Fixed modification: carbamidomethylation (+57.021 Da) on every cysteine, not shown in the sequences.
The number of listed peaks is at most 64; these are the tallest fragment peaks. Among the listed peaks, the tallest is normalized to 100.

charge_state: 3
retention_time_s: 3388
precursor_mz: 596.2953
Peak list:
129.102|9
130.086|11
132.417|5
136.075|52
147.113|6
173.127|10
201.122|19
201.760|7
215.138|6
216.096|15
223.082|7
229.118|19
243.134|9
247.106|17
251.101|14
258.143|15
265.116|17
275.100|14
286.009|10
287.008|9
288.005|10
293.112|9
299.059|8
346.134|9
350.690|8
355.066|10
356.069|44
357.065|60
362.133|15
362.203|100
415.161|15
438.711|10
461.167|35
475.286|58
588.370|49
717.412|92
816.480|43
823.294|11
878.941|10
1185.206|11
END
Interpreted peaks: 147.113 = y1, 362.203 = y3, 475.286 = y4, 588.370 = y5, 717.412 = y6, 816.480 = y7, 293.112 = b2, 129.102 = y1-H2O, 130.086 = y1-NH3, 258.143 = y2-NH3, 275.100 = b2-H2O, 346.134 = b3-H2O, 461.167 = b4-H2O, 265.116 = a2, 173.127 = internal SL-CO, 201.122 = internal SL, 215.138 = internal EI-CO, 216.096 = internal SQ, 229.118 = internal VE, 243.134 = internal EI, 136.075 = imm Y
Leading candidate: EYADYESLVEIISQK (99%)
Calculated mass: 1785.8673 Da | Matched intensity: 68% | Cleavages seen: 7 of 14 | Protein's organism: Homo sapiens | Neutral mass: 1785.864 Da | Residues whose order the peaks leave open: E1-Y2, A3-L8, S13-Q14

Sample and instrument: Origin (species): Homo sapiens. Proteolytic enzyme: trypsin. Precursor fragmentation: HCD.